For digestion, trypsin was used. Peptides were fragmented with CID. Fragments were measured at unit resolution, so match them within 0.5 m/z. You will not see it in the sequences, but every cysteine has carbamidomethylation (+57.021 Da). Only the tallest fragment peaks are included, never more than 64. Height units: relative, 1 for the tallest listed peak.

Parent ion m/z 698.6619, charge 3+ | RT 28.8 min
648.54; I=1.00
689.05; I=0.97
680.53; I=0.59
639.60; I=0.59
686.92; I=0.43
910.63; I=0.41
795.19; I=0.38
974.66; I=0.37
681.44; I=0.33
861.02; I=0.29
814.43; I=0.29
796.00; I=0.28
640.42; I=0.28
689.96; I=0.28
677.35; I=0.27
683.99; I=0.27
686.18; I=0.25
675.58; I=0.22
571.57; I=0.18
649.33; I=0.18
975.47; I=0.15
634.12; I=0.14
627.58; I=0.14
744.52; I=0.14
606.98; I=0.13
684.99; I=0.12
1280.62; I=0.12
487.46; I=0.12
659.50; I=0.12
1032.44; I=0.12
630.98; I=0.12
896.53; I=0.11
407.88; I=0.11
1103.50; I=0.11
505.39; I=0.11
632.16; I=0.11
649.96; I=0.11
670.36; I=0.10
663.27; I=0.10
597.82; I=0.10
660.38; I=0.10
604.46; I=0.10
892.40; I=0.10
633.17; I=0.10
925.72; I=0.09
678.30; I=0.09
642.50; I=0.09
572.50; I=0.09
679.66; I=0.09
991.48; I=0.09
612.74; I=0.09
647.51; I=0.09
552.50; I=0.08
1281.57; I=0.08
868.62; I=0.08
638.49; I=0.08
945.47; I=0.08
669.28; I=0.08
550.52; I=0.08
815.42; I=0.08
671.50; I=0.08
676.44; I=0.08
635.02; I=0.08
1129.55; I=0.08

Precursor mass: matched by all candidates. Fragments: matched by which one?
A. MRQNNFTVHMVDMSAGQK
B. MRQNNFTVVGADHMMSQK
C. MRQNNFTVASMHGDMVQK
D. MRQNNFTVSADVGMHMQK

MRQNNFTVASMHGDMVQK (C).

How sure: near certain, 99%
Ions assigned:
b16^2 910.63
b14^2 795.19
b17^2 974.66
b15^2 861.02
y7 814.43
y6 677.35
b11 1280.62
y9 1032.44
y7^2 407.88
y10 1103.50
y4 505.39
b7 892.40
y6 M+1 678.30
b8 991.48
y10^2 552.50
b11 M+1 1281.57
y8 945.47
y7 M+1 815.42